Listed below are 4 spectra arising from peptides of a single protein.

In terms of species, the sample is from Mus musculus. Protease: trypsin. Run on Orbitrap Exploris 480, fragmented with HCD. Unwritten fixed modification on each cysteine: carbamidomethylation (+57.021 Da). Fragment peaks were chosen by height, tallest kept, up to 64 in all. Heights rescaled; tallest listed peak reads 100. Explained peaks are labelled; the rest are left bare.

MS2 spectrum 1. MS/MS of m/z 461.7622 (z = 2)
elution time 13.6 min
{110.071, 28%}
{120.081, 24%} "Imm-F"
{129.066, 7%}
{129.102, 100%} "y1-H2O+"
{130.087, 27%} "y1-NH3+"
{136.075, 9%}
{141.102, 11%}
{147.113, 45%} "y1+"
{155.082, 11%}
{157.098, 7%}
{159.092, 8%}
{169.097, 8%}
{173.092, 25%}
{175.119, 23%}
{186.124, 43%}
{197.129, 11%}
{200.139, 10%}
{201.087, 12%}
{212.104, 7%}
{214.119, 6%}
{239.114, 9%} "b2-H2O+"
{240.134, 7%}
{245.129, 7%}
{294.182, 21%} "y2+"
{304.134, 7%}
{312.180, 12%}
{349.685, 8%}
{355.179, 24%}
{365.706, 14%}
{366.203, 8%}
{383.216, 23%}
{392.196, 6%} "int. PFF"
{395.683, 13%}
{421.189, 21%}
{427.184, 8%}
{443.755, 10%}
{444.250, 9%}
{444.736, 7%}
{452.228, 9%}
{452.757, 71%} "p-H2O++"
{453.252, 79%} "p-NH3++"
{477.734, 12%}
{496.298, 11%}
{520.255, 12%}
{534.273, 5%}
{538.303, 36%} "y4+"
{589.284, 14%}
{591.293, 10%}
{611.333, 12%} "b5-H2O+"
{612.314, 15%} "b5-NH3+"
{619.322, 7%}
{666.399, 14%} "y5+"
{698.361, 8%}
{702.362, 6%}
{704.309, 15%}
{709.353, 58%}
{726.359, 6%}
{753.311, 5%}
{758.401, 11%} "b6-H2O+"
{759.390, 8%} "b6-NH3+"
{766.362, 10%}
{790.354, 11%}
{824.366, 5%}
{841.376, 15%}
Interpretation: QQKPFFK (firm, 98%)

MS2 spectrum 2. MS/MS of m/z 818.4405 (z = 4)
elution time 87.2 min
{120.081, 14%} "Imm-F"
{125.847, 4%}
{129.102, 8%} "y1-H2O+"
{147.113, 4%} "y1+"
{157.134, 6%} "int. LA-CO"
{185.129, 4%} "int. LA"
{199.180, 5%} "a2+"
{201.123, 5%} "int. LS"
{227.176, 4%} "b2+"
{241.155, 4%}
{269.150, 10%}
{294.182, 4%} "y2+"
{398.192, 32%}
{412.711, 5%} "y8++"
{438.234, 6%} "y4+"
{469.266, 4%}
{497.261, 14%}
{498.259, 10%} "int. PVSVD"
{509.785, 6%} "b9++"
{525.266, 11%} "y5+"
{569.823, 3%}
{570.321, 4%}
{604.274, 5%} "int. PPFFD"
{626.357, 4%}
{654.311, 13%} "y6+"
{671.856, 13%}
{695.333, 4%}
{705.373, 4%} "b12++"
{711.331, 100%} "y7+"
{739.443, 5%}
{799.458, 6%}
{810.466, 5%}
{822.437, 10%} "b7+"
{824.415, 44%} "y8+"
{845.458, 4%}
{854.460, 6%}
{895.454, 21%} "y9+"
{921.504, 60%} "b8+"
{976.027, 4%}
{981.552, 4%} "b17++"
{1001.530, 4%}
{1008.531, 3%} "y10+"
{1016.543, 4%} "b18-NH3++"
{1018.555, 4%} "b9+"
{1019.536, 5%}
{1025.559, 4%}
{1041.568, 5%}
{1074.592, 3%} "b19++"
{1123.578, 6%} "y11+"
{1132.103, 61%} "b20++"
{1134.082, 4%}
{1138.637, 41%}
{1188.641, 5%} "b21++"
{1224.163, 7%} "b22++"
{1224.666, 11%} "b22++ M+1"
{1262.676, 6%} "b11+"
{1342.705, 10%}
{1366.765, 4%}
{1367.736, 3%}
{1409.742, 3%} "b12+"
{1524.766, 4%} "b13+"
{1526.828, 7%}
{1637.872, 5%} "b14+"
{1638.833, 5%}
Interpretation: LILSEHEVPPFFDLKPVSVDLALGESGSFK (firm, 99%)

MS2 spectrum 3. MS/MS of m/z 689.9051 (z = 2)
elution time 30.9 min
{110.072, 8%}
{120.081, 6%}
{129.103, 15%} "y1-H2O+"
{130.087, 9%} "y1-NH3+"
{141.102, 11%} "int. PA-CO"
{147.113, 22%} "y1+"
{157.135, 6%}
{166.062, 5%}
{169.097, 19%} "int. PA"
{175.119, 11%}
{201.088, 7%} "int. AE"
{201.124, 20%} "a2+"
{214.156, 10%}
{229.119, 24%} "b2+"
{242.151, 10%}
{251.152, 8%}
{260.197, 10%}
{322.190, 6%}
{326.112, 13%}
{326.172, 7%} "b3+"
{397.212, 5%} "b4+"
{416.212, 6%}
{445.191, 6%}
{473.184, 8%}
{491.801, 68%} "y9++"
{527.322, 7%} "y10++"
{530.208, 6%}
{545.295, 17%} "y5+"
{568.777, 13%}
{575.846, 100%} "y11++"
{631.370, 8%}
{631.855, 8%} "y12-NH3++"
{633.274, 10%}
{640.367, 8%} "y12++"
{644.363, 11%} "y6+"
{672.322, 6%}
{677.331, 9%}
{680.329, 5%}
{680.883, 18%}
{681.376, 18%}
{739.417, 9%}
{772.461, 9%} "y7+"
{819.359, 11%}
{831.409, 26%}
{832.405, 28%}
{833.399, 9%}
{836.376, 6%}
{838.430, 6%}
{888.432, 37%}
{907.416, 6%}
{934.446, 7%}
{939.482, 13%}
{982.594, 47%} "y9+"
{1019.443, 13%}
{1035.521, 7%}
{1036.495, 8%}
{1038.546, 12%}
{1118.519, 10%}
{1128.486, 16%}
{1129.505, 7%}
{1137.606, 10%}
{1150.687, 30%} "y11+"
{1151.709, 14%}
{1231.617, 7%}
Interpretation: VEPAPLKVPTAEK (firm, 99%)

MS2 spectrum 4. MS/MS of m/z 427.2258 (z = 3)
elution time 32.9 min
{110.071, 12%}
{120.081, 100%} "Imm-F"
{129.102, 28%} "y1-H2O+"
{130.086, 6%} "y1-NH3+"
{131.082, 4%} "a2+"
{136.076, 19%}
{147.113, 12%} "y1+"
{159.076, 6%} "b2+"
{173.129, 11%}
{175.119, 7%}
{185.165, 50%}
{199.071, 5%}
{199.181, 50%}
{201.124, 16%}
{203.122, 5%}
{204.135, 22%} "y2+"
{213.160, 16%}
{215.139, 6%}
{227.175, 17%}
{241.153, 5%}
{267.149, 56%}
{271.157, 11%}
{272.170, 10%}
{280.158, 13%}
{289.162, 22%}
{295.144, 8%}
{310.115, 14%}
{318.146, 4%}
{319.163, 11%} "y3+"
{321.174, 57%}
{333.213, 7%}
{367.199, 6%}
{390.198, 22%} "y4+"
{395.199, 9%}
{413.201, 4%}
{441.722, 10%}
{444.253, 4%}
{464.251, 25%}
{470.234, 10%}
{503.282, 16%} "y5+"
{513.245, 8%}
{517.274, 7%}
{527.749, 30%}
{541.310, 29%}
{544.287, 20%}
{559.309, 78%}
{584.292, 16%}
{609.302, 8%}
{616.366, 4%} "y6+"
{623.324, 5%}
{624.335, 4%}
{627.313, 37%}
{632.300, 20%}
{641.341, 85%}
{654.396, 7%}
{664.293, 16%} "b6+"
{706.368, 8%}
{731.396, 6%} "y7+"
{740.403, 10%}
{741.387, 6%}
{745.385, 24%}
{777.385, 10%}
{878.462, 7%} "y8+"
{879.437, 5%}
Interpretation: ASDKFDIIADGK (good, 90%)

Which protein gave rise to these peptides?
Titin (Ttn, A2ASS6).